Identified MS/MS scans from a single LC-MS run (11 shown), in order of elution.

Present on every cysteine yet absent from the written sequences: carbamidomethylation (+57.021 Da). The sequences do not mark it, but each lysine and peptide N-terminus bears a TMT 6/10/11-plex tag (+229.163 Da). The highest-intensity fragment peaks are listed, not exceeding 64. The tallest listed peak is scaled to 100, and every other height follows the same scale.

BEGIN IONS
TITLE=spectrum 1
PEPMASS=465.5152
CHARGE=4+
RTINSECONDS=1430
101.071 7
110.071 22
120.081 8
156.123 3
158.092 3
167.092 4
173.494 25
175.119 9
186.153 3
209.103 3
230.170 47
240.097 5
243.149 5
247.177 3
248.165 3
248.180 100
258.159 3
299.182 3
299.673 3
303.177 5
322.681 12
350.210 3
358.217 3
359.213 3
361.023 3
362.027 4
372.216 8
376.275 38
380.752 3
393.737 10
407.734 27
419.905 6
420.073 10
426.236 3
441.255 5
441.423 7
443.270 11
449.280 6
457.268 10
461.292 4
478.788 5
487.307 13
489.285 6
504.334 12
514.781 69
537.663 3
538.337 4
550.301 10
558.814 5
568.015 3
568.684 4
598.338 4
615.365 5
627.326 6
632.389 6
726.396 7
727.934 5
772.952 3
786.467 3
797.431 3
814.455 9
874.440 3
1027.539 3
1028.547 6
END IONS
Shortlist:
* REEVAVDAQQQK - 99%
PTMs: only the fixed ones | Precursor mass error: +0.1 ppm | Stretches of unproven order: R1-E2
Identified fragments:
- y1, 376.275
- y2, 504.334
- y3, 632.389
- y8^2, 558.814
- b2^2, 258.159
- b3^2, 322.681
- b4^2, 372.216
- b5, 814.455
- b5^2, 407.734
- b6^2, 457.268
- b7, 1028.547
- b7^2, 514.781
- b8^2, 550.301
- y2-17, 487.307
- y3-17, 615.365
- b3-17, 627.326
- b4-17, 726.396
- b5-17, 797.431
- a5, 786.467
- Imm-Q, 101.071
- cleaved tag, 230.170

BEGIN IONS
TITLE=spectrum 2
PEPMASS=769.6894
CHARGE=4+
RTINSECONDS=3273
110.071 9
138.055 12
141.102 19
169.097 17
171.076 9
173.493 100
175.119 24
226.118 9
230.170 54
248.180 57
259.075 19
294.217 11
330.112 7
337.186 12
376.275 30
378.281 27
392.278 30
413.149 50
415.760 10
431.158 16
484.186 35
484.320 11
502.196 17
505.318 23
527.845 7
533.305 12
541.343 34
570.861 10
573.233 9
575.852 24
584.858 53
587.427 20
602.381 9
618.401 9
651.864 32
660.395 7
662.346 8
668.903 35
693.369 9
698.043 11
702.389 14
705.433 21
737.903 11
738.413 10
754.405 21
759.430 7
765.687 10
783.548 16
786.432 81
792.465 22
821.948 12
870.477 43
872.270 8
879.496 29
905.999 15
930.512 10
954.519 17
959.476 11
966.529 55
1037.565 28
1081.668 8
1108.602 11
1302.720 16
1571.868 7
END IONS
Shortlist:
* KPVPSNSPAPAPATPGKEEGLSTR - 99%
PTMs: only the fixed ones | Precursor mass error: -1.6 ppm | Stretches of unproven order: P2-V3, P4-S5, P15-E18, G20-T23
Identified fragments:
- y1, 175.119
- y5, 533.305
- y6, 662.346
- y10, 1302.720
- y10^2, 651.864
- y11^2, 702.389
- y12^2, 737.903
- y13, 1571.868
- y13^2, 786.432
- y14^2, 821.948
- y15^2, 870.477
- y16^2, 905.999
- y17^2, 954.519
- b1, 587.427
- b1^2, 294.217
- b3, 783.548
- b3^2, 392.278
- b5^2, 484.320
- b6, 1081.668
- b6^2, 541.343
- b7^2, 584.858
- b9^2, 668.903
- b7-18^2, 575.852
- b9-17^2, 660.395
- b12-18^2, 792.465
- internal-PA-28, 141.102
- internal-PA, 169.097
- internal-PAPA, 337.186
- cleaved tag, 230.170

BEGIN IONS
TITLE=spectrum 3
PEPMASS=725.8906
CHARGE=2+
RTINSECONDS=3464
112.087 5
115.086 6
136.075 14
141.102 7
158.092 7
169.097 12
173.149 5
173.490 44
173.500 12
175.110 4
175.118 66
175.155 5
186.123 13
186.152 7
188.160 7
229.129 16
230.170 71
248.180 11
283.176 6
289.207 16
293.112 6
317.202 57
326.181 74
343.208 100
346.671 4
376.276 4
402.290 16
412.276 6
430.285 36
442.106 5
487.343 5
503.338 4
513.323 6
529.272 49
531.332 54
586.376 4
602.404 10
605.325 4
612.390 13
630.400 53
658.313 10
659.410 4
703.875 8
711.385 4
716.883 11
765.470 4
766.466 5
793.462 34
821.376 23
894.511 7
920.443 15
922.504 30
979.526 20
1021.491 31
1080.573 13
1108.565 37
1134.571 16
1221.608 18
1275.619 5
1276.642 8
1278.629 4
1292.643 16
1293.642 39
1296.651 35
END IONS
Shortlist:
* SITVYEGEPAR - 99%
PTMs: only the fixed ones | Precursor mass error: -0.0 ppm | Stretches of unproven order: P9-A10
Identified fragments:
- y1, 175.118
- y3, 343.208
- y5, 529.272
- y6, 658.313
- y7, 821.376
- y8, 920.443
- y9, 1021.491
- y10, 1134.571
- b1, 317.202
- b2, 430.285
- b3, 531.332
- b4, 630.400
- b5, 793.462
- b6, 922.504
- b7, 979.526
- b8, 1108.565
- y1-17, 158.092
- y2-17, 229.129
- y3-17, 326.181
- b2-18, 412.276
- b3-18, 513.323
- b4-18, 612.390
- a1, 289.207
- a2, 402.290
- a3, 503.338
- a4, 602.404
- a5, 765.470
- a6, 894.511
- a8, 1080.573
- p-18^2, 716.883
- internal-PA-28, 141.102
- internal-PA, 169.097
- internal-YE, 293.112
- Imm-R-17, 112.087
- Imm-Y, 136.075
- cleaved tag, 230.170

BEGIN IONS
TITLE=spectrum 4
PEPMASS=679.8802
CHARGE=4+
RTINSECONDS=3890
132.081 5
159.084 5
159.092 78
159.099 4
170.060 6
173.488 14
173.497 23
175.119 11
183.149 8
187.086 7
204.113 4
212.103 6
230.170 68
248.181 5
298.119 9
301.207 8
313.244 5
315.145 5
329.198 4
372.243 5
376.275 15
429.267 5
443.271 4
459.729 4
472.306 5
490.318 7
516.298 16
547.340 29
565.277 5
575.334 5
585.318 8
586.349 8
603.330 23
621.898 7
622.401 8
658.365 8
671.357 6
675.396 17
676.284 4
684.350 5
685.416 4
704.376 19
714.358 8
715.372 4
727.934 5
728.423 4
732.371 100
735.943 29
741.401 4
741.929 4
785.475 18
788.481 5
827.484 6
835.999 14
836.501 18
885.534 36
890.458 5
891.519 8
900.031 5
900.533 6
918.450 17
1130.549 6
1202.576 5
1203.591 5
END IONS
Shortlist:
* AAGSSEWQTVNNKPIQGNK - 99%
PTMs: only the fixed ones | Precursor mass error: +0.2 ppm | Stretches of unproven order: none
Identified fragments:
- y1, 376.275
- y2, 490.318
- y3, 547.340
- y4, 675.396
- y5, 788.481
- y6, 885.534
- y6^2, 443.271
- y7^2, 621.898
- y9^2, 735.943
- y10^2, 785.475
- y11^2, 835.999
- y12^2, 900.031
- b1, 301.207
- b2, 372.243
- b3, 429.267
- b4, 516.298
- b5, 603.330
- b6, 732.371
- b7, 918.450
- y2-18, 472.306
- y4-17, 658.365
- y11-17^2, 827.484
- y12-17^2, 891.519
- b5-18, 585.318
- b6-18, 714.358
- a5, 575.334
- a6, 704.376
- a7, 890.458
- internal-WQ, 315.145
- internal-NNK, 586.349
- internal-VNNK, 685.416
- Imm-W, 159.092
- cleaved tag, 230.170
- y7^2 M+1, 622.401
- y11^2 M+1, 836.501
- y12^2 M+1, 900.533

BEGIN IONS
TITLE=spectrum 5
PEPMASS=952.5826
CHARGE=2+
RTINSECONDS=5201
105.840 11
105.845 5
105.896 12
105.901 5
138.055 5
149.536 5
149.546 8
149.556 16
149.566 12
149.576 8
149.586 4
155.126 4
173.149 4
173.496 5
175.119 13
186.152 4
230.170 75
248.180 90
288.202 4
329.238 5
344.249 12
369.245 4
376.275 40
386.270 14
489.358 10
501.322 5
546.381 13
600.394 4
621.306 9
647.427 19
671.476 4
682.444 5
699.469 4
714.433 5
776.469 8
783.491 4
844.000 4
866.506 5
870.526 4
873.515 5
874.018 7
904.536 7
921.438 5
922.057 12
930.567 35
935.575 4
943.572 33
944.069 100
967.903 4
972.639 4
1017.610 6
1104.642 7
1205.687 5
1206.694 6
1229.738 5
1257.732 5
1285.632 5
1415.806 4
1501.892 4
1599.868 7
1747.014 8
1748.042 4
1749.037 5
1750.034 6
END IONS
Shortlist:
* RLTVTSLQETGLK - 99%
PTMs: only the fixed ones | Precursor mass error: -0.1 ppm | Stretches of unproven order: L2-V4
Identified fragments:
- y1, 376.275
- y2, 489.358
- y3, 546.381
- y4, 647.427
- y5, 776.469
- y6, 904.536
- y7, 1017.610
- y8, 1104.642
- y9, 1205.687
- b1, 386.270
- b4, 699.469
- b9, 1257.732
- b11, 1415.806
- b4-17, 682.444
- b5-17, 783.491
- b6-17, 870.526
- a4, 671.476
- a9, 1229.738
- p-18^2, 943.572
- p-17^2, 944.069
- cleaved tag, 230.170
- y9 M+1, 1206.694

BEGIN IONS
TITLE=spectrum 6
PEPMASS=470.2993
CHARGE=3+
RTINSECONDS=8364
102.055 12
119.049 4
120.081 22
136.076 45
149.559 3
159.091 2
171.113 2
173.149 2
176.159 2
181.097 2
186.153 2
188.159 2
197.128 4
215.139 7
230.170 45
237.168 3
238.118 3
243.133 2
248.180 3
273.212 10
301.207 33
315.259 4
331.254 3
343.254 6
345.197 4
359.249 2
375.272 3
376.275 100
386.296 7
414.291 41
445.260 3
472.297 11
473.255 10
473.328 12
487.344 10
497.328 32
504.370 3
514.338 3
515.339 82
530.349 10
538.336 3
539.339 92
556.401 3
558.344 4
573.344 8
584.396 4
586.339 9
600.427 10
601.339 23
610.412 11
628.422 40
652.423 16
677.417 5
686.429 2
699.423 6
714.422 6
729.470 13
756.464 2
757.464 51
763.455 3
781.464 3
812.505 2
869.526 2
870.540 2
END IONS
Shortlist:
* ALTLEIYK - 99%
PTMs: only the fixed ones | Precursor mass error: +1.3 ppm | Stretches of unproven order: none
Identified fragments:
- y1, 376.275
- y2, 539.339
- y3, 652.423
- y4, 781.464
- b1, 301.207
- b2, 414.291
- b3, 515.339
- b4, 628.422
- b5, 757.464
- y1-17, 359.249
- y4-18, 763.455
- b3-18, 497.328
- b4-18, 610.412
- a1, 273.212
- a2, 386.296
- a3, 487.344
- a4, 600.427
- a5, 729.470
- internal-LT-18, 197.128
- internal-LT, 215.139
- internal-LE, 243.133
- Imm-E, 102.055
- Imm-Y, 136.076
- cleaved tag, 230.170

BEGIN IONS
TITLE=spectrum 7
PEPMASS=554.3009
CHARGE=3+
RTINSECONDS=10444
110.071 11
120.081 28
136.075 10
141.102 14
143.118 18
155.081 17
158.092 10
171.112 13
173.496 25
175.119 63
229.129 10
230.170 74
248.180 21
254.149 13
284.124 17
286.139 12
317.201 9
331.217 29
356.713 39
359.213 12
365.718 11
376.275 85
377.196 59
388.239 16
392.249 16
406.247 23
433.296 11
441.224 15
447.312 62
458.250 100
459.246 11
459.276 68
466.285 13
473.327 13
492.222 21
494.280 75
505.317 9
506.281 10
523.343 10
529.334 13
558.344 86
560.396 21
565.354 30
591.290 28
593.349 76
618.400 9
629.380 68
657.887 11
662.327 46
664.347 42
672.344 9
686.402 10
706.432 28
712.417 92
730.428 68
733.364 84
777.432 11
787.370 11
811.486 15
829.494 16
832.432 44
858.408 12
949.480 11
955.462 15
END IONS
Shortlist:
* TYVLPADVDPWR - 99%
PTMs: only the fixed ones | Precursor mass error: -0.9 ppm | Stretches of unproven order: V8-D9, P10-W11
Identified fragments:
- y1, 175.119
- y3, 458.250
- y5, 672.344
- y6, 787.370
- y7, 858.408
- y8, 955.462
- b1, 331.217
- b2, 494.280
- b3, 593.349
- b4, 706.432
- y1-17, 158.092
- y3-17, 441.224
- a2, 466.285
- a3, 565.354
- internal-PAD, 284.124
- internal-ADV, 286.139
- Imm-Y, 136.075
- cleaved tag, 230.170

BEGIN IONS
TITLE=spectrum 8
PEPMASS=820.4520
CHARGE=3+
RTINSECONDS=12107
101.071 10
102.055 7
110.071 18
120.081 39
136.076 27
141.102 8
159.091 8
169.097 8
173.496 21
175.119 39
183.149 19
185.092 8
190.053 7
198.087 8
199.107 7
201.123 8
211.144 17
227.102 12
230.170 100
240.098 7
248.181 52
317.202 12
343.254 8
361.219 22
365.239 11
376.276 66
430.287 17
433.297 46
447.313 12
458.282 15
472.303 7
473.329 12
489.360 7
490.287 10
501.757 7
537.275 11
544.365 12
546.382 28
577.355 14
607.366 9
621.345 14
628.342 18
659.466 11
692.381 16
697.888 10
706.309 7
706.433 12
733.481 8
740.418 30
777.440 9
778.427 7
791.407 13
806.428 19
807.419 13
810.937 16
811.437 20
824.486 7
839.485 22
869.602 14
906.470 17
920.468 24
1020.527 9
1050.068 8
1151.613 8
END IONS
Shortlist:
* SIFYVPEMKPSVFDVSR - 99%
PTMs: only the fixed ones | Precursor mass error: +0.2 ppm | Stretches of unproven order: P6-E7, M8-K9, P10-D14, V15-S16
Identified fragments:
- y1, 175.119
- y3, 361.219
- y8, 906.470
- y10^2, 697.888
- y12^2, 810.937
- b1, 317.202
- b2, 430.287
- b3, 577.355
- b4, 740.418
- b5, 839.485
- b9^2, 777.440
- b14^2, 1050.068
- y7-18, 791.407
- Imm-E, 102.055
- Imm-F, 120.081
- Imm-Y, 136.076
- cleaved tag, 230.170
- y12^2 M+1, 811.437

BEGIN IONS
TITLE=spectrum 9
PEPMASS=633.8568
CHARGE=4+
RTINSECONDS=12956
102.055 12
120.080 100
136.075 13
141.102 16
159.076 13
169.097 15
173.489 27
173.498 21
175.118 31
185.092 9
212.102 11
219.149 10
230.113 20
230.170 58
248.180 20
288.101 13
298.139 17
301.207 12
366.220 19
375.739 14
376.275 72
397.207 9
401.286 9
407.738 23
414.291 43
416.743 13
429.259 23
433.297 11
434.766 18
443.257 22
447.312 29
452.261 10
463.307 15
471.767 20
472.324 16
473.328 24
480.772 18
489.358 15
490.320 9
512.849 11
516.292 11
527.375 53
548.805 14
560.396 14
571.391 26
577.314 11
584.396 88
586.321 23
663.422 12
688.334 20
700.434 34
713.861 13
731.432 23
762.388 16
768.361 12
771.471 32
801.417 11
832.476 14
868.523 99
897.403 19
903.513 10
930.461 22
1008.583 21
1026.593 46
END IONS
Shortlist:
* ALIGM(ox)TAGATGAFVGTPAEVALIR - 99%
PTMs: oxidation on M5 | Precursor mass error: -0.1 ppm | Stretches of unproven order: G8-V14, G15-T16
Identified fragments:
- y1, 175.118
- y3, 401.286
- y4, 472.324
- y5, 571.391
- y6, 700.434
- y7, 771.471
- y8, 868.523
- y8^2, 434.766
- y10, 1026.593
- b1, 301.207
- b2, 414.291
- b3, 527.375
- b4, 584.396
- b5, 731.432
- b6, 832.476
- b7, 903.513
- y10-18, 1008.583
- internal-PA-28, 141.102
- internal-TG, 159.076
- internal-PA, 169.097
- internal-TAG-18, 212.102
- internal-TAG, 230.113
- internal-PAE, 298.139
- internal-PAEV, 397.207
- Imm-E, 102.055
- Imm-F, 120.080
- cleaved tag, 230.170

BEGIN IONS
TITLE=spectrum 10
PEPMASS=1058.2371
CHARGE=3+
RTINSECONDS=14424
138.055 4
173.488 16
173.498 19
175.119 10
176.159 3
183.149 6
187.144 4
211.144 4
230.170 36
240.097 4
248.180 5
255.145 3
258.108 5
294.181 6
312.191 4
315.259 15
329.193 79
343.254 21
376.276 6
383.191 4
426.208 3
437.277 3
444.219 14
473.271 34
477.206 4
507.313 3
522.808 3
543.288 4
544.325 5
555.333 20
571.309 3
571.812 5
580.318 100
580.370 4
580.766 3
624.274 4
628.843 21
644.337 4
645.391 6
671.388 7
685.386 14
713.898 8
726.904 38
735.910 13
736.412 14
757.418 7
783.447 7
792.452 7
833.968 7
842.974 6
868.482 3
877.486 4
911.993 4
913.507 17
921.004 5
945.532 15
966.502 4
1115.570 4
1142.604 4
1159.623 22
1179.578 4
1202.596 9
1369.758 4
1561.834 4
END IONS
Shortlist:
* YRIPADVDPLTITSSLSSDGVLTVNGPR - 90%
PTMs: only the fixed ones | Precursor mass error: -2.6 ppm | Stretches of unproven order: Y1-D6, S14-N25, G26-P27
Identified fragments:
- y1, 175.119
- y3, 329.193
- b6, 945.532
- b6^2, 473.271
- b7^2, 522.808
- b8, 1159.623
- b8^2, 580.318
- b9^2, 628.843
- b10, 1369.758
- b10^2, 685.386
- b11^2, 735.910
- b12^2, 792.452
- b13^2, 842.974
- y2-17, 255.145
- y4-17, 426.208
- b3-17, 645.391
- b8-17, 1142.604
- b8-18^2, 571.309
- b11-18^2, 726.904
- b12-18^2, 783.447
- b13-18^2, 833.968
- b14-18^2, 877.486
- b15-18^2, 921.004
- internal-IP-28, 183.149
- internal-IP, 211.144
- internal-PLT-18, 294.181
- internal-PLT, 312.191
- internal-PADV, 383.191
- cleaved tag, 230.170
- b11^2 M+1, 736.412

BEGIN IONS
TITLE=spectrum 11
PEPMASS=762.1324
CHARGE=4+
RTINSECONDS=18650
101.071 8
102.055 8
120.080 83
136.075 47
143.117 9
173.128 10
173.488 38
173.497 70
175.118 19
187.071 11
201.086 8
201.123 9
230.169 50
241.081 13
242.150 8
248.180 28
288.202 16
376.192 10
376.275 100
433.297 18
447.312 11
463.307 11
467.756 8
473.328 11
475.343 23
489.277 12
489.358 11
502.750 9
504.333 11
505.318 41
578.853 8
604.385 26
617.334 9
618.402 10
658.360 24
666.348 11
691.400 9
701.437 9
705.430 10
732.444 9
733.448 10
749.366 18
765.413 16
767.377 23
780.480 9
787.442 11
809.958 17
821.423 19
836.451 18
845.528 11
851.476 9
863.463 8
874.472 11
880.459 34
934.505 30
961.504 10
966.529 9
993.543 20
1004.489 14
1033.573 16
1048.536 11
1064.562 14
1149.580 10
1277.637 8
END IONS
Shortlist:
* EFSSSLLFAEEEGLQTSSSGLQLSNR - 99%
PTMs: only the fixed ones | Precursor mass error: -4.5 ppm | Stretches of unproven order: E1-S5, F8-L14, G20-L21, S24-N25
Identified fragments:
- y1, 175.118
- y3, 376.192
- y4, 489.277
- y5, 617.334
- y7, 787.442
- y8, 874.472
- y9, 961.504
- y10, 1048.536
- y11, 1149.580
- y12, 1277.637
- b5, 767.377
- b6, 880.459
- b7, 993.543
- b5-18, 749.366
- Imm-Q, 101.071
- Imm-E, 102.055
- Imm-F, 120.080
- cleaved tag, 230.169

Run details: The sample was sourced from Sus scrofa domesticus. Sample details: strain: Large White; material: myocardial tissue. The digest was prepared with trypsin. The spectra come from Orbitrap Fusion, and fragmentation was by HCD.